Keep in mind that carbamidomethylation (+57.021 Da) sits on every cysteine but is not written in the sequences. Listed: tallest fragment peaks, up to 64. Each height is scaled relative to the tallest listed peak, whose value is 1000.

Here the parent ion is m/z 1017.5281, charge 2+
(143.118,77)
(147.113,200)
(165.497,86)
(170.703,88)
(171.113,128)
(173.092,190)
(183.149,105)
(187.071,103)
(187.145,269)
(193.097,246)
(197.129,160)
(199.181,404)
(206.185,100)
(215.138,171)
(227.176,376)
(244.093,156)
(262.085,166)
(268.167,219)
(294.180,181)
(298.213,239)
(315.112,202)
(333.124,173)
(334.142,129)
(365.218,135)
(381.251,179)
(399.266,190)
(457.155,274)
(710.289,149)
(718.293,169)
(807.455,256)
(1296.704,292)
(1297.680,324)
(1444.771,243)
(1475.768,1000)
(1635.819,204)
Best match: LIATCPDEDLVSELLAFK - fairly confident
Molecular formula: C91H148N20O30S | Error: +1.3 ppm | Matched intensity: 58% | Cleavages seen: 8 of 17 | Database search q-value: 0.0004 | Observed mass: 2033.042 Da
Ions assigned: y_13 1475.768; a_2 199.181; b_2 227.176; int(PDED) 457.155; y_7 807.455; b_3 298.213; y_14 1635.819; int(ATC-18) 315.112; y_1 147.113; b_4 399.266; int(AT) 173.092; y_2 294.180; b_4-18 381.251; int(ATC) 333.124; int(TC) 262.085; y_3 365.218

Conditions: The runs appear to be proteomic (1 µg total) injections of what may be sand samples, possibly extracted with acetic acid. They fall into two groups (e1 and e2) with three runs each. The proteins had been digested by trypsin. The method of fragmentation was HCD.